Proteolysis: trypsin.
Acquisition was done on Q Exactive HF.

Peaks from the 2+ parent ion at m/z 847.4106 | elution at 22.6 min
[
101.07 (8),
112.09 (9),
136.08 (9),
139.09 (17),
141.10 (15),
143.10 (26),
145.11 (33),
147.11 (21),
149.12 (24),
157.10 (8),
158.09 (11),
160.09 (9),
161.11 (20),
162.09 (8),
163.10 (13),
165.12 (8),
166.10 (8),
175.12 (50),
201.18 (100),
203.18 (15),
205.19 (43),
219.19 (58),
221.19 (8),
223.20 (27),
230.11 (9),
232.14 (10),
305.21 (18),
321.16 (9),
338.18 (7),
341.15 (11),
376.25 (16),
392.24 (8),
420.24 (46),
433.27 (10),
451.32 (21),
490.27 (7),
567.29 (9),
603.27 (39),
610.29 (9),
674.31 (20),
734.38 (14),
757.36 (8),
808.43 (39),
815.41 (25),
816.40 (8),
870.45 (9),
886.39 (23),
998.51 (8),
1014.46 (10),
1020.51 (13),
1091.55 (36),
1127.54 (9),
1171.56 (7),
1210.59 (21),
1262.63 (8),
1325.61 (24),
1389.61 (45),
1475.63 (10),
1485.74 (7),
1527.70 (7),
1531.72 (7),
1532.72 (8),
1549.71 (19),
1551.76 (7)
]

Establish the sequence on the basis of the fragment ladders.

Precursor record: m/z 847.4106 | charge 2+ | neutral mass 1692.807 Da.

Reading from the C-terminal end, the y series starts at water plus a proton (19.018):
y1 175.12: +156.10 = R
y2 232.14: +57.02 = G
y(n) 610.29: +378.15 = residues not identified by this step
y(n) 757.36: +147.07 = F
y(n) 870.45: +113.09 = L/I
y(n) 998.51: +128.06 = Q
y(n) 1127.54: +129.03 = E
Remainder from the last y ion to MH+: 566.27 = a gap that may be D + M(+15.99), or M + M, after taking off the terminal +304.21 (this step gives no order)

b series, N-terminal end first, starting from the mass of a proton (1.007):
b1 420.24: +419.23 = D with the terminal +304.21
b(n) 1171.56: +751.32 = residues not identified by this step

Between the cleavages of b 420.24 and y 1127.54, by the precursor mass: 147.04 = M(+15.99)
Between the cleavages of b 1171.56 and y 610.29, by the precursor mass: 87.03 = S
Between the cleavages of b 1171.56 and y 232.14, by the precursor mass: 291.12 = a gap that may be Q + Y (this step gives no order)

Result: [iTRAQ8plex]-DM[Oxidation]EQLFS{291.12}GR, incomplete where a mass is shown. Any L could be I.

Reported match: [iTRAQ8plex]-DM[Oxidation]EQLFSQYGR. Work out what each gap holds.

The gap of 291.12 is QY, calculated 291.122.
Its calculated mass is 1692.808 Da, and the precursor gives 1692.807.

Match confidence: high
Peak labels: y1 175.12, b1 420.24, precursor-CH4SO++ 815.41, y10-CH4SO 1210.59, whole tag 305.21, y1-NH3 158.09, y2 232.14, y7 870.45, Y immonium 136.08, y9 1127.54, R-NH3 immonium 112.09, y5 610.29, y6 757.36, Q immonium 101.07, y8 998.51, a1 392.24, b7 1171.56